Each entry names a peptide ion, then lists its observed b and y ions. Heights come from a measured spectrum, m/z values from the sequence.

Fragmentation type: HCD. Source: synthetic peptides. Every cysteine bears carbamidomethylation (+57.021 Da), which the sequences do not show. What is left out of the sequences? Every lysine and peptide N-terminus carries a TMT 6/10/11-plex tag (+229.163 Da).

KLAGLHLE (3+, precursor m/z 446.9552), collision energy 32
<peaks>
148.060,0.05 [y1]
261.145,0.11 [y2]
294.218,0.01 [b1^2]
350.760,0.01 [b2^2]
386.278,0.02 [b3^2]
398.203,0.02 [y3]
414.789,0.25 [b4^2]
471.331,1.00 [b5^2]
539.860,0.27 [b6^2]
828.571,0.02 [b4]
941.655,0.04 [b5]
</peaks>

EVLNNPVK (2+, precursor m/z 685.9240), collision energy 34
<peaks>
359.213,0.21 [b1]
376.276,0.20 [y1]
458.281,0.13 [b2]
475.344,0.01 [y2]
571.365,0.07 [b3]
572.397,0.17 [y3]
685.408,0.06 [b4]
686.440,1.00 [y4]
799.451,0.07 [b5]
800.483,0.06 [y5]
913.567,0.03 [y6]
995.572,0.02 [b7]
1012.635,0.02 [y7]
</peaks>

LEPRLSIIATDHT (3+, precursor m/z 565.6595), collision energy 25
<peaks>
257.124,0.11 [y2]
472.297,0.72 [b2]
612.341,1.00 [y11^2]
662.414,0.06 [b10^2]
719.927,0.94 [b11^2]
</peaks>

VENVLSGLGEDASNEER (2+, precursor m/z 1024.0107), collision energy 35
<peaks>
175.119,0.37 [y1]
304.162,0.33 [y2]
329.239,0.39 [b1]
433.204,0.06 [y3]
458.281,0.38 [b2]
547.247,0.04 [y4]
572.324,0.64 [b3]
634.279,0.07 [y5]
671.393,0.53 [b4]
705.316,1.00 [y6]
784.477,0.40 [b5]
820.343,0.15 [y7]
871.509,0.20 [b6]
928.530,0.20 [b7]
949.386,0.04 [y8]
1006.407,0.16 [y9]
1041.614,0.17 [b8]
1098.636,0.07 [b9]
1119.491,0.06 [y10]
1176.513,0.23 [y11]
1227.678,0.08 [b10]
1263.545,0.37 [y12]
1342.705,0.23 [b11]
1376.629,0.38 [y13]
1413.742,0.05 [b12]
1475.697,0.11 [y14]
1500.774,0.03 [b13]
1589.740,0.19 [y15]
1614.817,0.03 [b14]
1718.783,0.22 [y16]
1743.860,0.03 [b15]
1872.902,0.11 [b16]
</peaks>

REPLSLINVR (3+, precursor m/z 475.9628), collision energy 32
<peaks>
175.119,0.55 [y1]
193.639,0.13 [b1^2]
258.161,0.51 [b2^2]
274.187,0.05 [y2]
306.687,0.06 [b3^2]
307.703,0.03 [y5^2]
363.229,0.10 [b4^2]
386.271,0.05 [b1]
388.230,0.26 [y3]
406.745,0.18 [b5^2]
456.287,0.03 [y8^2]
463.287,0.37 [b6^2]
501.314,0.45 [y4]
515.314,0.06 [b2]
519.829,0.41 [b7^2]
576.851,1.00 [b8^2]
614.398,0.25 [y5]
626.385,0.26 [b9^2]
701.430,0.71 [y6]
812.483,0.04 [b5]
814.515,0.07 [y7]
911.567,0.47 [y8]
925.567,0.07 [b6]
1040.610,0.03 [y9]
1152.694,0.06 [b8]
</peaks>